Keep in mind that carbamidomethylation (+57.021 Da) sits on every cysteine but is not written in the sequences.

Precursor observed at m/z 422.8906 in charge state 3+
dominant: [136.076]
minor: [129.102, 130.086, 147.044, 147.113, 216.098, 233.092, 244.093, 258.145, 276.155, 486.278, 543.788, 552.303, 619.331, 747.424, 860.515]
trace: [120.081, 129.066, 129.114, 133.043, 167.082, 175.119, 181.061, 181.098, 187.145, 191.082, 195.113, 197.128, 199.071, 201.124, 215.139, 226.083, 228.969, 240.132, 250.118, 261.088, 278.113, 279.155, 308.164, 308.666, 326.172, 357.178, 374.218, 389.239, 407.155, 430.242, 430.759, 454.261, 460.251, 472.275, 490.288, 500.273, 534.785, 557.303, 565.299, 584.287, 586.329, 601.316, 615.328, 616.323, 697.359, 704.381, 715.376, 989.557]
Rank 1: YNEIKETIEK (0.99)
Monoisotopic mass: 1265.6503 Da | Cleavages seen: 9 of 9 | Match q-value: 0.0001 | Precursor neutral mass: 1265.650 Da | Stretches of unproven order: none
What each peak is: 129.10 [y1-H2O+] | 130.09 [y1-NH3+] | 136.08 [imm. Y] | 147.11 [y1+] | 187.15 [TI-CO internal] | 197.13 [TI-H2O internal] | 215.14 [TI internal] | 216.10 [NE-CO internal] | 226.08 [NE-H2O internal] | 244.09 [NE internal] | 250.12 [a2+] | 258.15 [y2-H2O+] | 261.09 [b2-NH3+] | 276.16 [y2+] | 278.11 [b2+] | 357.18 [NEI internal] | 374.22 [y6++] | 389.24 [y3+] | 407.16 [b3+] | 430.76 [y7++] | 472.28 [y4-H2O+] | 486.28 [y8-H2O++] | 490.29 [y4+] | 500.27 [EIKE internal] | 543.79 [y9-NH3++] | 552.30 [y9++] | 601.32 [y5-H2O+] | 619.33 [y5+] | 747.42 [y6+] | 860.52 [y7+] | 989.56 [y8+]

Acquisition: Conditions of this sample: organism: Metallosphaera javensis; material: whole cells; treatment: none (host monoculture). Digest: trypsin. Fragmentation by HCD; spectra measured on Orbitrap Exploris 480.